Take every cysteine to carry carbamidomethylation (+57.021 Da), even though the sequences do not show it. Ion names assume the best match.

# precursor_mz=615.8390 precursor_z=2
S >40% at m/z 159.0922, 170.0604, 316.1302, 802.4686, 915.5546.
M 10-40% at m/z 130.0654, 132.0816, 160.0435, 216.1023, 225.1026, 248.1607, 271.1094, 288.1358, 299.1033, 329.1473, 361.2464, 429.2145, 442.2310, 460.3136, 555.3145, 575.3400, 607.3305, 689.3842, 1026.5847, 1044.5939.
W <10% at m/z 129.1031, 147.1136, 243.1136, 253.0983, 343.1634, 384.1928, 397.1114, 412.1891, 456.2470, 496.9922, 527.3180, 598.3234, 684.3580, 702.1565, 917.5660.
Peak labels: 129.1031 y1-H2O | 147.1136 y1 | 159.0922 imm W | 248.1607 y2 | 288.1358 a2 | 316.1302 b2 | 329.1473 int. NDV | 343.1634 int. LND | 361.2464 y3 | 429.2145 b3 | 442.2310 int. LNDV | 456.2470 int. ILND | 460.3136 y4 | 575.3400 y5 | 607.3305 parent-NH3++ | 689.3842 y6 | 802.4686 y7 | 915.5546 y8 | 1026.5847 y9-H2O | 1044.5939 y9
Shortlist: {"WEILNDVITK": "confident"}
Modifications: none
Explained intensity: 70%
Organism: Homo sapiens
Residues the ladder does not order: none

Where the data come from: The origin of the sample is Homo sapiens. Proteins were subjected to digestion with trypsin. Fragmentation used: HCD.